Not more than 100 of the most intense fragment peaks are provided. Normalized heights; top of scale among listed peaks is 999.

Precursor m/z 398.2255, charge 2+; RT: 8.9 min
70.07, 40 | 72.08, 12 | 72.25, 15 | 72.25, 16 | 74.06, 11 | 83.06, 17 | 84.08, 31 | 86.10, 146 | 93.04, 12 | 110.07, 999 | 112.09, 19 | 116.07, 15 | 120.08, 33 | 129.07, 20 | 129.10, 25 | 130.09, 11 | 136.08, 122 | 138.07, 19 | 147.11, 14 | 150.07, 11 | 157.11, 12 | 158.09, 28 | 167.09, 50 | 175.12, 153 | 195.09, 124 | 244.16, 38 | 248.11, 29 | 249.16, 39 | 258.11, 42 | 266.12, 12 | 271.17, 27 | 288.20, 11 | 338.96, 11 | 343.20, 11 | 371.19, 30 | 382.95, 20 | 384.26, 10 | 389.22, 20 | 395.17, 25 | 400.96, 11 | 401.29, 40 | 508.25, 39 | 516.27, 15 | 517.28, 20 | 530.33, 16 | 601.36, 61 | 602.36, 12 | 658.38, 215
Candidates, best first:
* HGAELIR	firm
Modified residues: none | Backbone bonds with an ion: 6 of 6 | Protein: Methylthioribose-1-phosphate isomerase (mtnA, A0A0K2GCA0) | Taxon: Nitrospira moscoviensis | Observed mass: 794.436 Da | Order not fixed by the main ion series: none
Peak annotations:
| m/z | ion |
|---|---|
| 86.10 | imm. L/I |
| 110.07 | imm. H |
| 112.09 | imm. R-NH3 |
| 129.07 | internal GA |
| 157.11 | y1-H2O+ |
| 158.09 | y1-NH3+ |
| 167.09 | a2+ |
| 175.12 | y1+ |
| 195.09 | b2+ |
| 248.11 | b3-H2O+ |
| 258.11 | internal GAE |
| 266.12 | b3+ |
| 271.17 | y2-NH3+ |
| 288.20 | y2+ |
| 371.19 | internal GAEL |
| 384.26 | y3-NH3+ |
| 389.22 | precursor-H2O++ |
| 395.17 | b4+ |
| 401.29 | y3+ |
| 508.25 | b5+ |
| 530.33 | y4+ |
| 601.36 | y5+ |
| 658.38 | y6+ |

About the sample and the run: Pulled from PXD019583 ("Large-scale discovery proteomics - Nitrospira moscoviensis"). organism=Nitrospira moscoviensis. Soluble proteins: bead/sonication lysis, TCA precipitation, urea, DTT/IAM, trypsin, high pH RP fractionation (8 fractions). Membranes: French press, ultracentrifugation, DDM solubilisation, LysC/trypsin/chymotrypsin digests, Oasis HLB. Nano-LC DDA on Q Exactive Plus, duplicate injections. Recorded for this sample: run type: fraction series; strain: M-1; genome: NZ_CP011801.1; material: cells; medium: NOB mineral salts medium with nitrite; setting: membrane bioreactor, steady state; extract: soluble protein fraction, high pH reversed-phase fractionated; fraction: high pH fraction 2. The protease here was trypsin.